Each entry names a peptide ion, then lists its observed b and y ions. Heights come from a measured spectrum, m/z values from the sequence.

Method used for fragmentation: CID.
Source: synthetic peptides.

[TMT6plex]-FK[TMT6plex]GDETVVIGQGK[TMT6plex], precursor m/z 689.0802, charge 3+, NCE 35
376.276 <2> (y1)
377.239 <1> (b1)
433.297 <14> (y2)
453.776 <18> (b4++)
518.297 <7> (b5++)
561.356 <10> (y3)
568.821 <17> (b6++)
618.377 <100> (y4)
667.890 <92> (b8++)
724.432 <46> (b9++)
731.461 <23> (y5)
752.942 <20> (b10++)
816.972 <15> (b11++)
830.530 <11> (y6)
845.001 <3> (y12++)
929.598 <2> (y7)
1030.646 <2> (y8)
1159.688 <5> (y9)
1235.704 <2> (b7)
1334.772 <2> (b8)

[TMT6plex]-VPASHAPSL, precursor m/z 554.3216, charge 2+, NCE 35
219.134 <4> (y2)
316.187 <53> (y3)
329.239 <5> (b1)
361.213 <24> (b5++)
387.224 <9> (y4)
396.732 <36> (b6++)
445.258 <4> (b7++)
488.774 <15> (b8++)
497.328 <5> (b3)
524.283 <2> (y5)
584.361 <6> (b4)
721.419 <16> (b5)
779.405 <6> (y8)
792.457 <100> (b6)

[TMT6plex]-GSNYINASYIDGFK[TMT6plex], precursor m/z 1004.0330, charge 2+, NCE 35
374.224 <2> (b2)
376.276 <12> (y1)
488.267 <12> (b3)
523.344 <4> (y2)
580.366 <100> (y3)
622.330 <1> (y9++)
651.330 <26> (b4)
678.872 <1> (y10++)
695.393 <16> (y4)
764.414 <21> (b5)
808.477 <11> (y5)
878.457 <24> (b6)
949.494 <18> (b7)
971.540 <10> (y6)
1036.526 <15> (b8)
1058.572 <20> (y7)
1129.609 <15> (y8)
1199.589 <13> (b9)
1243.652 <29> (y9)
1312.673 <14> (b10)
1356.736 <13> (y10)
1427.700 <82> (b11)
1484.722 <4> (b12)
1519.799 <5> (y11)
1631.790 <7> (b13)
1633.842 <3> (y12)
1720.874 <1> (y13)

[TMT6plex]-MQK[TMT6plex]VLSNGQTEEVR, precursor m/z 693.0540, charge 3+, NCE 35
274.187 <39> (y2)
361.211 <7> (b1)
403.230 <11> (y3)
409.704 <8> (y7++)
423.767 <20> (b3++)
473.301 <41> (b4++)
489.269 <7> (b2)
510.241 <3> (y9++)
529.843 <47> (b5++)
532.273 <3> (y4)
573.359 <13> (b6++)
616.318 <4> (y11++)
630.381 <1> (b7++)
633.320 <5> (y5)
658.892 <12> (b8++)
722.921 <26> (b9++)
761.379 <3> (y6)
773.445 <16> (b10++)
794.946 <7> (y12++)
818.400 <12> (y7)
837.966 <34> (b11++)
846.527 <3> (b3)
858.976 <11> (y13++)
902.487 <100> (b12++)
932.443 <11> (y8)
945.596 <4> (b4)
952.022 <20> (b13++)
1019.475 <25> (y9)
1058.680 <5> (b5)
1132.559 <12> (y10)
1231.628 <4> (y11)

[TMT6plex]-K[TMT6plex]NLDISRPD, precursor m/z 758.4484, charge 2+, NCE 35
231.098 <1> (y2)
465.238 <20> (y8++)
474.231 <2> (y4)
521.837 <6> (b5++)
565.353 <6> (b6++)
587.315 <82> (y5)
643.403 <63> (b7++)
691.930 <18> (b8++)
701.471 <92> (b2)
702.342 <11> (y6)
814.555 <5> (b3)
815.426 <3> (y7)
929.469 <100> (y8)
1042.666 <5> (b5)
1129.698 <3> (b6)

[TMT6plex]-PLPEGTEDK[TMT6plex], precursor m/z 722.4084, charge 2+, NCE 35
327.223 <2> (b1)
376.276 <52> (y1)
440.307 <48> (b2)
491.303 <11> (y2)
502.759 <3> (y7++)
537.360 <1> (b3)
559.301 <2> (y8++)
620.345 <6> (y3)
666.402 <21> (b4)
778.414 <30> (y5)
824.472 <3> (b6)
907.457 <4> (y6)
953.514 <10> (b7)
1004.510 <100> (y7)
1068.541 <50> (b8)
1117.594 <5> (y8)

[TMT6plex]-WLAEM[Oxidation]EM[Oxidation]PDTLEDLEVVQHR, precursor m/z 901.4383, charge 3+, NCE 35
416.250 <2> (b1)
440.236 <6> (y3)
440.754 <2> (y7++)
529.334 <3> (b2)
539.305 <6> (y4)
600.371 <5> (b3)
638.373 <7> (y5)
669.854 <2> (y11++)
727.368 <2> (y12++)
729.413 <7> (b4)
767.416 <8> (y6)
775.894 <9> (y13++)
849.412 <5> (y14++)
880.500 <100> (y7)
987.451 <1> (y16++)
995.527 <6> (y8)
1005.491 <4> (b6)
1051.972 <2> (y17++)
1087.491 <1> (y18++)
1124.569 <6> (y9)
1144.033 <2> (y19++)
1152.527 <20> (b7)
1237.654 <3> (y10)
1264.598 <3> (b19++)
1338.701 <1> (y11)
1364.606 <2> (b9)
1465.654 <1> (b10)
1550.781 <4> (y13)
1578.738 <2> (b11)

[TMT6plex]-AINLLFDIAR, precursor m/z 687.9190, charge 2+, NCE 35
301.207 <10> (b1)
359.240 <53> (y3)
414.291 <10> (b2)
474.267 <5> (y4)
528.334 <13> (b3)
621.336 <6> (y5)
641.418 <23> (b4)
734.420 <9> (y6)
754.502 <28> (b5)
847.504 <7> (y7)
901.571 <10> (b6)
961.547 <19> (y8)
1016.598 <100> (b7)
1074.631 <19> (y9)
1129.682 <11> (b8)
1200.719 <14> (b9)

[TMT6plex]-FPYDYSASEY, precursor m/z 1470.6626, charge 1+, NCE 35
637.355 <7> (b3)
719.288 <1> (y6)
752.382 <100> (b4)
915.445 <22> (b5)
1002.477 <27> (b6)
1073.514 <31> (b7)
1094.431 <26> (y9)
1160.546 <24> (b8)
1289.589 <62> (b9)

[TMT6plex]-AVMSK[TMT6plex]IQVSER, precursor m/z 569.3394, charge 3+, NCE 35
175.119 <15> (y1)
301.207 <16> (b1)
304.162 <1> (y2)
391.194 <6> (y3)
400.276 <15> (b2)
488.307 <43> (b5++)
490.262 <8> (y4)
531.316 <18> (b3)
544.835 <50> (y7++)
588.351 <11> (y8++)
608.878 <100> (b7++)
618.348 <9> (b4)
653.871 <32> (y9++)
658.412 <58> (b8++)
701.928 <50> (b9++)
703.405 <37> (y10++)
731.405 <9> (y6)
766.450 <84> (b10++)
1088.690 <1> (b6)

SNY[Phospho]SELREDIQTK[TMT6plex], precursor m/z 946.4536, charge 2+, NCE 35
376.276 <48> (y1)
445.112 <10> (b3)
465.689 <1> (b7++)
477.323 <21> (y2)
481.771 <2> (y6++)
530.211 <6> (b8++)
532.144 <4> (b4)
559.822 <11> (y7++)
587.724 <10> (b9++)
605.382 <21> (y3)
616.364 <44> (y8++)
644.266 <5> (b10++)
661.187 <7> (b5)
680.885 <7> (y9++)
708.296 <5> (b11++)
718.466 <100> (y4)
724.401 <13> (y10++)
758.819 <11> (b12++)
774.271 <14> (b6)
833.493 <36> (y5)
845.916 <25> (y11++)
902.938 <62> (y12++)
930.372 <65> (b7)
962.536 <17> (y6)
1059.414 <23> (b8)
1118.637 <5> (y7)
1174.441 <93> (b9)
1231.721 <4> (y8)
1287.525 <16> (b10)
1360.763 <4> (y9)
1415.584 <12> (b11)
1516.632 <31> (b12)
1690.825 <1> (y11)

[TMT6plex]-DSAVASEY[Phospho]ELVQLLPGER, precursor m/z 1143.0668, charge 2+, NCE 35
345.197 <14> (b1)
432.229 <14> (b2)
458.236 <100> (y4)
503.266 <32> (b3)
512.811 <5> (y9++)
571.320 <46> (y5)
577.332 <3> (y10++)
602.335 <54> (b4)
673.372 <49> (b5)
684.404 <28> (y6)
698.847 <4> (y11++)
760.404 <22> (b6)
763.369 <13> (y12++)
806.885 <11> (y13++)
812.462 <64> (y7)
842.403 <7> (y14++)
889.446 <27> (b7)
891.937 <36> (y15++)
911.531 <32> (y8)
927.456 <16> (y16++)
970.972 <20> (y17++)
1024.615 <41> (y9)
1132.476 <9> (b8)
1153.658 <9> (y10)
1261.519 <30> (b9)
1374.603 <22> (b10)
1396.687 <24> (y11)
1473.671 <61> (b11)
1525.730 <8> (y12)
1601.730 <25> (b12)
1612.762 <36> (y13)
1683.799 <48> (y14)
1714.814 <42> (b13)
1782.867 <14> (y15)
1827.898 <72> (b14)
1853.904 <9> (y16)
1924.951 <3> (b15)
1940.937 <29> (y17)

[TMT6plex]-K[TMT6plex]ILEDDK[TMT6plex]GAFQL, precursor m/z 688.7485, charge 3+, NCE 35
294.218 <12> (b1++)
350.760 <12> (b2++)
407.229 <12> (y3)
471.823 <15> (b4++)
529.337 <100> (b5++)
587.428 <92> (b1)
682.867 <50> (y10++)
765.479 <15> (b7++)
793.990 <12> (b8++)
829.508 <46> (b9++)
892.545 <27> (y6)
903.042 <65> (b10++)
967.072 <8> (b11++)
1007.572 <23> (y7)
1122.599 <4> (y8)
1172.693 <4> (b6)